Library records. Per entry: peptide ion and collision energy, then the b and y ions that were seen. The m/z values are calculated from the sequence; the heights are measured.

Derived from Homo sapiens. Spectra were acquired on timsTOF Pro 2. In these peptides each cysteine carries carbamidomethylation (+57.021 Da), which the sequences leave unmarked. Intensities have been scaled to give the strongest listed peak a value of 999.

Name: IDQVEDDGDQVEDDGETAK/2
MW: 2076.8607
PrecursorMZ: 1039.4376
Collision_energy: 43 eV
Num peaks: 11
357.177 999 b3
448.240 957 y4
456.245 652 b4
505.262 638 y5
620.289 928 y6
735.316 545 y7
864.358 369 y8
1091.485 361 y10
1206.512 71 y11
1214.517 652 b11
1493.587 559 y14

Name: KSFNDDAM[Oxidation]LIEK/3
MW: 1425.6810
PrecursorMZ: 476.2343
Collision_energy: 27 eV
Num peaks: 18
276.155 196 y2
325.183 202 y5^2+
363.203 154 b3
389.239 327 y3
389.672 121 b7^2+
463.190 255 b8^2+
477.246 129 b4
502.324 496 y4
576.274 141 b10^2+
592.273 187 b5
649.359 247 y5
707.299 999 b6
720.396 121 y6
778.337 360 b7
835.423 124 y7
925.372 93 b8
950.450 135 y8
1038.456 127 b9

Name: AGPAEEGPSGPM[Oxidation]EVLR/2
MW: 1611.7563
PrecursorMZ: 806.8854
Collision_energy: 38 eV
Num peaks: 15
387.271 739 y3
426.198 598 b5
516.314 647 y4
555.241 999 b6
612.262 542 b7
760.402 384 y6
796.347 266 b9
817.424 309 y7
853.369 148 b10
904.456 194 y8
1001.508 437 y9
1058.530 581 y10
1187.573 250 y11
1226.499 204 b13
1316.615 223 y12

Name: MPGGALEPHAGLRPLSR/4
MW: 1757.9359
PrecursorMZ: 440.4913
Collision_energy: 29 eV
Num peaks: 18
314.698 342 y5^2+
371.240 298 y6^2+
399.751 325 y7^2+
435.269 199 y8^2+
472.288 264 y4
503.799 594 y9^2+
527.265 443 b6
552.325 999 y10^2+
566.284 176 b12^2+
616.847 984 y11^2+
628.389 21 y5
673.389 439 y12^2+
708.907 157 y13^2+
737.418 174 y14^2+
765.929 346 y15^2+
869.532 166 y8
1006.590 327 y9
1103.643 138 y10